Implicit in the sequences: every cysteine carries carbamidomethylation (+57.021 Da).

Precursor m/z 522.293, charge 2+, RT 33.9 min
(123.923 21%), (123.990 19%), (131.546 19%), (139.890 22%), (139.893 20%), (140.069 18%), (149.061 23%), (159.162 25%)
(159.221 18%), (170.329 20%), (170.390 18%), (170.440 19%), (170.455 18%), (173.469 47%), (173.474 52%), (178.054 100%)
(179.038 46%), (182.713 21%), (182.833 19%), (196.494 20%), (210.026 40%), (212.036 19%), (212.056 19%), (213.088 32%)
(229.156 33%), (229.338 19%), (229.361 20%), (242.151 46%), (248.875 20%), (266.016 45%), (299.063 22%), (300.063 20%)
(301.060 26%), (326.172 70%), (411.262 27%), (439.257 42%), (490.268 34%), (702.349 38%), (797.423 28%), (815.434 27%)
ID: IQFTPDLLP
Probability: 98%
Mods: none | Formula: C50H78N10O14 | Theoretical neutral mass: 1042.5699 Da | Bond coverage: 4 of 8 | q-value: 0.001 | Protein: MoxR-like ATPase in aerotolerance operon (KsCSTR_19160, Q1Q2G9) | Termini: one end was not made by the enzyme
Assignments:
(123.923 21%) <n/a>, (123.990 19%) <n/a>, (131.546 19%) <n/a>, (139.890 22%) <n/a>, (139.893 20%) <n/a>, (140.069 18%) <n/a>, (149.061 23%) <n/a>, (159.162 25%) <n/a>
(159.221 18%) <n/a>, (170.329 20%) <n/a>, (170.390 18%) <n/a>, (170.440 19%) <n/a>, (170.455 18%) <n/a>, (173.469 47%) <n/a>, (173.474 52%) <n/a>, (178.054 100%) <n/a>
(179.038 46%) <n/a>, (182.713 21%) <n/a>, (182.833 19%) <n/a>, (196.494 20%) <n/a>, (210.026 40%) <n/a>, (212.036 19%) <n/a>, (212.056 19%) <n/a>, (213.088 32%) <n/a>
(229.156 33%) <y2+>, (229.338 19%) <n/a>, (229.361 20%) <n/a>, (242.151 46%) <b2+>, (248.875 20%) <n/a>, (266.016 45%) <n/a>, (299.063 22%) <n/a>, (300.063 20%) <n/a>
(301.060 26%) <n/a>, (326.172 70%) <int PDL>, (411.262 27%) <n/a>, (439.257 42%) <y4-H2O+>, (490.268 34%) <b4+>, (702.349 38%) <b6+>, (797.423 28%) <b7-H2O+>, (815.434 27%) <b7+>

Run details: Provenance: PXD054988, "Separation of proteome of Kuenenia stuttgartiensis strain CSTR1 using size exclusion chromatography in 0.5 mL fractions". Source organism: Candidatus Kuenenia stuttgartensis. Sample details: run type: fraction series; strain: CSTR1; material: cell extract; extract: size exclusion fraction F18 (0.5 mL); fraction: F18. Enzymatic digestion was performed using trypsin. Note that the data were acquired on Orbitrap Fusion with HCD fragmentation.